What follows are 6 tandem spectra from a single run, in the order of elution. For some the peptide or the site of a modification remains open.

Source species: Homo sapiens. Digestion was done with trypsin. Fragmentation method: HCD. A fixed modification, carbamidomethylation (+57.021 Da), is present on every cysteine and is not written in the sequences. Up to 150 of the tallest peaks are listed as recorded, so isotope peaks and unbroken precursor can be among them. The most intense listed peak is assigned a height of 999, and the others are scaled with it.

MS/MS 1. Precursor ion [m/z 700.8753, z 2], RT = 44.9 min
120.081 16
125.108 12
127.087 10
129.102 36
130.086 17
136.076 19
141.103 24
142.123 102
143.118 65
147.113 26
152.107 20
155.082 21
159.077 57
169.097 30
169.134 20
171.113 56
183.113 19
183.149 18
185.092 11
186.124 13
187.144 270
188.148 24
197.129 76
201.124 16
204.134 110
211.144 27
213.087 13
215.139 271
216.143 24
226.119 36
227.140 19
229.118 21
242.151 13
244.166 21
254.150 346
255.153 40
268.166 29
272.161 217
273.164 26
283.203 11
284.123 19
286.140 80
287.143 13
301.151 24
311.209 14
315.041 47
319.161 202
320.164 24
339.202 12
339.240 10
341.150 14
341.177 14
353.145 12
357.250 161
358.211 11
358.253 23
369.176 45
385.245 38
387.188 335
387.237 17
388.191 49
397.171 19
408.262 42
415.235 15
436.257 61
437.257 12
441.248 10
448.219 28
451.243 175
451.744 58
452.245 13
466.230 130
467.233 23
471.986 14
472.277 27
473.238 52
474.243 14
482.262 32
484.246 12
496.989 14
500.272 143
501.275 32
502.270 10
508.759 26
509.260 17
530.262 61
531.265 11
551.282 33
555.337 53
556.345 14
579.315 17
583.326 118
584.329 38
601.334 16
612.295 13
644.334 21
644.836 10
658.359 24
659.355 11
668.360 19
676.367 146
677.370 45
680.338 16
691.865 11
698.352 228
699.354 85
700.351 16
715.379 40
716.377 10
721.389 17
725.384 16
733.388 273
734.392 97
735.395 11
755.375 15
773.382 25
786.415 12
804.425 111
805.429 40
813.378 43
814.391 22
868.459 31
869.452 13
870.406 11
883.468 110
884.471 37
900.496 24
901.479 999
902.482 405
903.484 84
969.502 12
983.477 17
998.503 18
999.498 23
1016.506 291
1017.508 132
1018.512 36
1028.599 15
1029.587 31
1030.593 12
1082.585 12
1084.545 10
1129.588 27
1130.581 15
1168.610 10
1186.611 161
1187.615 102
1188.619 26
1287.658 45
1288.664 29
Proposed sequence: ITGLDPAGPLFN(deam)GK (prob. 99%)
Annotated peaks:
y1	147.113
y2	204.134
y3	319.161
y4	466.230
y5	579.315
y6	676.367
y7	733.388
y8	804.425
y9	901.479
y9^2	451.243
y10	1016.506
y10^2	508.759
y11	1129.588
y12	1186.611
y13	1287.658
y13^2	644.334
b2	215.139
b3	272.161
b4	385.245
b5	500.272
b7	668.360
b8	725.384
b11	1082.585
y1-H2O	129.102
y1-NH3	130.086
y2-H2O	186.124
y3-H2O	301.151
y4-H2O	448.219
y10-H2O	998.503
y12-H2O	1168.610
b2-H2O	197.129
b3-H2O	254.150
b5-H2O	482.262
a2	187.144
a3	244.166
a4	357.250
a5	472.277
precursor-H2O^2	691.865
internal GP-CO	127.087
internal PA-CO	141.103
internal GL-CO	143.118
internal GP	155.082
internal TG	159.077
internal PA	169.097
internal GL	171.113
internal PL-CO	183.149
internal DP-CO	185.092
internal LD-CO	201.124
internal PL	211.144
internal DP	213.087
internal PAG	226.119
internal LD	229.118
internal GPL	268.166
internal DPA	284.123
internal GLD	286.140
internal AGPL	339.202
internal PLF	358.211
internal TGLD	387.188
internal GPLF	415.235
internal PAGPL	436.257
internal PLFN(deam)	473.238
internal PLFN(deam)G	530.262
internal PAGPLF	583.326
immonium F	120.081
a2 iso1	188.148
b2 iso1	216.143
b3-H2O iso1	255.153
b3 iso1	273.164
internal GLD iso1	287.143
y3 iso1	320.164
a4 iso1	358.253
internal TGLD iso1	388.191
internal PAGPL iso1	437.257
y9^2 iso1	451.744
y9^2 iso2	452.245
y4 iso1	467.233
internal PLFN(deam) iso1	474.243
b5 iso1	501.275
y10^2 iso1	509.260
internal PLFN(deam)G iso1	531.265
internal PAGPLF iso1	584.329
y13^2 iso1	644.836
y6 iso1	677.370
y7 iso1	734.392
y7 iso2	735.395
y8 iso1	805.429
y9 iso1	902.482
y9 iso2	903.484
y10-H2O iso1	999.498
y10 iso1	1017.508
y10 iso2	1018.512
y12 iso1	1187.615
y12 iso2	1188.619
y13 iso1	1288.664

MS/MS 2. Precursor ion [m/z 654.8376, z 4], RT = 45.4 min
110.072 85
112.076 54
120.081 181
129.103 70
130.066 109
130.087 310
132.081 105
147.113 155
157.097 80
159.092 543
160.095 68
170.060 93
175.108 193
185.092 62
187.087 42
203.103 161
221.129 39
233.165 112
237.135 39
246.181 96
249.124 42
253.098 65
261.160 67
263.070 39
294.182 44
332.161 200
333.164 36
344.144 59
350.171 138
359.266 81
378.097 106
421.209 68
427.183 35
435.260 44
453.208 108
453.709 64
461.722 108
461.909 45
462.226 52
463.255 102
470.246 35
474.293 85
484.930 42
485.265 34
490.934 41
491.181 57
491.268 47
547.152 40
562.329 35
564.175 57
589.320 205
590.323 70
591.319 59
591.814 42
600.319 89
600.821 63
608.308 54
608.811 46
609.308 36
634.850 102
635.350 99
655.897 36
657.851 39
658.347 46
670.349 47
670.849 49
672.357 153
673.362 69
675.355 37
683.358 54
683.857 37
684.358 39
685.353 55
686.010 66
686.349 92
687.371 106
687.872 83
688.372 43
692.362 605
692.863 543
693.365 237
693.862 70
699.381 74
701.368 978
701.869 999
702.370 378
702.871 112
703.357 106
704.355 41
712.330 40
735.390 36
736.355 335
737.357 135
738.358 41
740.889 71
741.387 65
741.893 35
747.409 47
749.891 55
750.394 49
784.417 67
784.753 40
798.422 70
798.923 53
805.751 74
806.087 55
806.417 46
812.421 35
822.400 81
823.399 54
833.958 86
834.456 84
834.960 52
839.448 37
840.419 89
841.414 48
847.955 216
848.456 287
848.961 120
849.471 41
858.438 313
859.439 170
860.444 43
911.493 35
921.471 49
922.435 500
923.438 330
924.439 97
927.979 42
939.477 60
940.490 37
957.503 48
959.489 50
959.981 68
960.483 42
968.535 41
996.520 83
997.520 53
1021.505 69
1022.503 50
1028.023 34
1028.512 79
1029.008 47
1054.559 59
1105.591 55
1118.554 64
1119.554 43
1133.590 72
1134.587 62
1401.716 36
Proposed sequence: TTFIVHGFRPTGSPPVWM(ox)DDLVK (prob. 99%)
Annotated peaks:
y1	147.113
y2	246.181
y3	359.266
y4	474.293
y5	589.320
y6	736.355
y7	922.435
y7^2	461.722
y8	1021.505
y9	1118.554
y10^2	608.308
y17^2	959.489
b2	203.103
b3	350.171
b4	463.255
b5	562.329
b6	699.381
b12^2	657.851
b13	1401.716
b13^2	701.368
b14^2	749.891
b15^2	798.422
b16^2	847.955
y1-H2O	129.103
y1-NH3	130.087
y6-CH4SO	672.357
y7-CH4SO	858.438
y7-NH3^2	453.208
y8-CH4SO	957.503
y9-CH4SO	1054.559
b2-H2O	185.092
b3-H2O	332.161
b13-H2O^2	692.362
b14-H2O^2	740.889
b16-NH3^2	839.448
a2	175.108
a4	435.260
internal TF-CO	221.129
internal FI-CO	233.165
internal VH	237.135
internal TF	249.124
internal FI	261.160
internal M(ox)D	263.070
internal PPV	294.182
internal DDL	344.144
internal M(ox)DD	378.097
internal M(ox)DDL	491.181
internal WM(ox)DD	564.175
immonium H	110.072
immonium F	120.081
immonium W	159.092
immonium W iso1	160.095
b3-H2O iso1	333.164
y7-NH3^2 iso1	453.709
y7^2 iso1	462.226
y5 iso1	590.323
y10^2 iso1	608.811
y10^2 iso2	609.308
b12^2 iso1	658.347
y6-CH4SO iso1	673.362
b13-H2O^2 iso1	692.863
b13-H2O^2 iso2	693.365
b13-H2O^2 iso3	693.862
b13^2 iso1	701.869
b13^2 iso2	702.370
b13^2 iso3	702.871
y6 iso1	737.357
y6 iso2	738.358
b14-H2O^2 iso1	741.387
b14-H2O^2 iso2	741.893
b14^2 iso1	750.394
b15^2 iso1	798.923
b16^2 iso1	848.456
b16^2 iso2	848.961
y7-CH4SO iso1	859.439
y7-CH4SO iso2	860.444
y7 iso1	923.438
y7 iso2	924.439
y8 iso1	1022.503
y9 iso1	1119.554

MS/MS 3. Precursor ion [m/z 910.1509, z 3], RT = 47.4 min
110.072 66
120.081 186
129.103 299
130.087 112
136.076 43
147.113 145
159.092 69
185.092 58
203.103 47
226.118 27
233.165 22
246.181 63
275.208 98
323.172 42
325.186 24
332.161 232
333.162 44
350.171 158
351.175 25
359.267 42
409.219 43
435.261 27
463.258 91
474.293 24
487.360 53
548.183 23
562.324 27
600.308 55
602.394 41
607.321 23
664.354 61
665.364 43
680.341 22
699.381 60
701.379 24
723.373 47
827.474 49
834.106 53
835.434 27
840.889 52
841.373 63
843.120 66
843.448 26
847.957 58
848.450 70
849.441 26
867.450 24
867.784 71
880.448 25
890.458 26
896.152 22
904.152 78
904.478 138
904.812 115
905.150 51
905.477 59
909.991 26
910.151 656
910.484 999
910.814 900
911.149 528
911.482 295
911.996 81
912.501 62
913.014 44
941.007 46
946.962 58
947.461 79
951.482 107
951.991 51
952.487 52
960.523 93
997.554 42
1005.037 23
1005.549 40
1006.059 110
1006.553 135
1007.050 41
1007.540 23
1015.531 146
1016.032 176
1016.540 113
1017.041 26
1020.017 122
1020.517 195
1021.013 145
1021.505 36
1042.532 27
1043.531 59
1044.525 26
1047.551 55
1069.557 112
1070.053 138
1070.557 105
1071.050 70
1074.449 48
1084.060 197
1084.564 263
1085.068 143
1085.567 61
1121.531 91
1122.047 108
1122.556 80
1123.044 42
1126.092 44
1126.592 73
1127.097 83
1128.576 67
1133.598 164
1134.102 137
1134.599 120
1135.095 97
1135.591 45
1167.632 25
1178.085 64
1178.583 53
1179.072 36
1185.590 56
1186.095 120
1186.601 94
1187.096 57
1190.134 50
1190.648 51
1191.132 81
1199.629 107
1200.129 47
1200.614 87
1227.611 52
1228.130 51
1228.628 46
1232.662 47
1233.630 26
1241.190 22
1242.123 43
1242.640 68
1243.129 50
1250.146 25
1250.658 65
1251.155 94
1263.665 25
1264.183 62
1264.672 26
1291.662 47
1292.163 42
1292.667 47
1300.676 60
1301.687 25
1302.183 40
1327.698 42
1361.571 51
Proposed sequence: no confident match

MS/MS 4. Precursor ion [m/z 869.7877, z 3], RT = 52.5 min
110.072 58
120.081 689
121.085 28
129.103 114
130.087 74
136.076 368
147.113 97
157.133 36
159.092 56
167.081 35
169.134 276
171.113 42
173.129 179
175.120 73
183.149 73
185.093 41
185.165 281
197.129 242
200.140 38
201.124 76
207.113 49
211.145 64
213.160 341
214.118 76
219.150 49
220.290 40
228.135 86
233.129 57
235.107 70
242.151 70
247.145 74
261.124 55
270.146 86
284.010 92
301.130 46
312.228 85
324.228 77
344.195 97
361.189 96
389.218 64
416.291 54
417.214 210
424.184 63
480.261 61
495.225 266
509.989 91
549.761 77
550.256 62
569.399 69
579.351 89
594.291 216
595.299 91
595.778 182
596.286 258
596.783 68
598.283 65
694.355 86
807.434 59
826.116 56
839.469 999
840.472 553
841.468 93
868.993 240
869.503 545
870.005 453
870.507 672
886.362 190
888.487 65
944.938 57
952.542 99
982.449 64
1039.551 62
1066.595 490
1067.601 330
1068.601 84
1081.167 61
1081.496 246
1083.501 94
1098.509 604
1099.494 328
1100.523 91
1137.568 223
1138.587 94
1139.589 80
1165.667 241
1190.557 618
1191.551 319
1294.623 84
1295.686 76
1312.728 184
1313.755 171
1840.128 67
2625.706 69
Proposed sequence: VIVEDQNDNAPVFVNLPYYAVVK with an M+1 precursor (prob. 90%)
Annotated peaks:
y1	147.113
y3^2	173.129
y4	416.291
y5	579.351
y7	839.469
y8	952.542
y9	1066.595
y10	1165.667
y11	1312.728
b2	213.160
b3	312.228
b10	1098.509
b12	1294.623
y1-H2O	129.103
y1-NH3	130.087
b10-NH3	1081.496
a2	185.165
internal PV-CO	169.134
internal AV	171.113
internal LP-CO	183.149
internal PV	197.129
internal NL-CO	200.140
internal YA-CO	207.113
internal LP	211.145
internal VN	214.118
internal VF-CO	219.150
internal NL	228.135
internal PY-CO	233.129
internal YA	235.107
internal VF	247.145
internal PY	261.124
internal PVF	344.195
internal FVN	361.189
internal PYYA	495.225
internal PYYAV	594.291
immonium F	120.081
immonium Y	136.076
immonium F iso1	121.085
internal PYYAV iso1	595.299
y7 iso1	840.472
y9 iso1	1067.601
y9 iso2	1068.601

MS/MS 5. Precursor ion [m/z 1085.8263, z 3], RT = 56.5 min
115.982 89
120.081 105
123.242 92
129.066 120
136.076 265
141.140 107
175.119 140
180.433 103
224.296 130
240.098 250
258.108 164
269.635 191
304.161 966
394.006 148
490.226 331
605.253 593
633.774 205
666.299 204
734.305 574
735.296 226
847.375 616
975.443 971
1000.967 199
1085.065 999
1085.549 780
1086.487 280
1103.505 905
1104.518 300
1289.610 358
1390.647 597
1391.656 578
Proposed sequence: ESSNNEQDNSLLEQYLTSVQQLEDADER with an M+1 precursor (prob. 85%)
Annotated peaks:
y1	175.119
y2	304.161
y4	490.226
y5	605.253
y6	734.305
y7	847.375
y8	975.443
y9	1103.505
y11	1289.610
y12	1390.647
internal EQ-H2O	240.098
internal EQ	258.108
immonium Y	136.076
y12 iso1	1391.656

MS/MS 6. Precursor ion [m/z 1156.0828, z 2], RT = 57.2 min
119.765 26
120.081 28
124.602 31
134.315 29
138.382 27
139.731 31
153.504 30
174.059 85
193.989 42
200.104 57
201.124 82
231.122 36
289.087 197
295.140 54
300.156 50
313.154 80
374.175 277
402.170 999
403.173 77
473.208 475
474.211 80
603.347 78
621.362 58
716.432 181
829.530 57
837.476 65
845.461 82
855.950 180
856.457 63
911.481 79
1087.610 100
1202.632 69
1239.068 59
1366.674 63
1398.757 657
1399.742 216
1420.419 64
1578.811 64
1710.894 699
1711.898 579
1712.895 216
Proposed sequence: (ac)-MDLAQPSQPVDELELSVLER (prob. 99%)
Annotated peaks:
y5	603.347
y6	716.432
y9	1087.610
y10	1202.632
y12	1398.757
y15	1710.894
y15^2	855.950
b1	174.059
b2	289.087
b3	402.170
b4	473.208
a3	374.175
internal AQ	200.104
internal LS	201.124
internal QPS-H2O	295.140
internal DLA	300.156
internal QPS	313.154
b3 iso1	403.173
b4 iso1	474.211
y15^2 iso1	856.457
y15 iso1	1711.898
y15 iso2	1712.895